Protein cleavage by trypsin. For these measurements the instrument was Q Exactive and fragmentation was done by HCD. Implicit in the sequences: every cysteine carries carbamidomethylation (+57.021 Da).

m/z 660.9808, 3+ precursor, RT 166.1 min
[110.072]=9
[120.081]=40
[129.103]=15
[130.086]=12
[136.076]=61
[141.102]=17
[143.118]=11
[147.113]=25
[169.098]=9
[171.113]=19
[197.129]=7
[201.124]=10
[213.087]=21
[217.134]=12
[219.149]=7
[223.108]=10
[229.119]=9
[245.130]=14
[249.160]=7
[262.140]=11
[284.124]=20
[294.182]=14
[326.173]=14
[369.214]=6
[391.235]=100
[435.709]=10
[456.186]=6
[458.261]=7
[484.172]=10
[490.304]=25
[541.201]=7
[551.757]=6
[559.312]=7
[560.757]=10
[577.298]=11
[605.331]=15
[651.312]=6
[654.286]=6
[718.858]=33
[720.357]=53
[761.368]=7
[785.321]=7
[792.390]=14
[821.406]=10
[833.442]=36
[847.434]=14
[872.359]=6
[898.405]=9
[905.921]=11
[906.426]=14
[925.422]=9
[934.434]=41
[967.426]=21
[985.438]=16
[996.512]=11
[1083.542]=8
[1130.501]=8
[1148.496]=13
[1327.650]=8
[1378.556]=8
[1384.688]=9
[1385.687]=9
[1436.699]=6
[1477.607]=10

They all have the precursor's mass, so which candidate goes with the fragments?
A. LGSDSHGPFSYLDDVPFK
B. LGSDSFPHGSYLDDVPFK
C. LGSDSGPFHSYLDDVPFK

It's A: LGSDSHGPFSYLDDVPFK.

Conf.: almost certain, 99%
Matched peaks:
110.07: imm. H
120.08: imm. F
129.10: y1-H2O+
130.09: y1-NH3+
136.08: imm. Y
143.12: a2+
147.11: y1+
171.11: b2+
197.13: int(VP)
201.12: int(LD-CO)
217.13: int(PF-CO)
229.12: int(LD)
245.13: int(PF)
294.18: y2+
391.24: y3+
490.30: y4+
605.33: y5+
654.29: b7+
720.36: y6+
761.37: y13++
833.44: y7+
898.41: b9+
905.92: y16++
906.43: y16++ isotope
925.42: y17-H2O++
934.43: y17++
967.43: b10-H2O+
985.44: b10+
996.51: y8+
1083.54: y9+
1130.50: b11-H2O+
1148.50: b11+
1327.65: y11+
1384.69: y12+
1385.69: y12+ isotope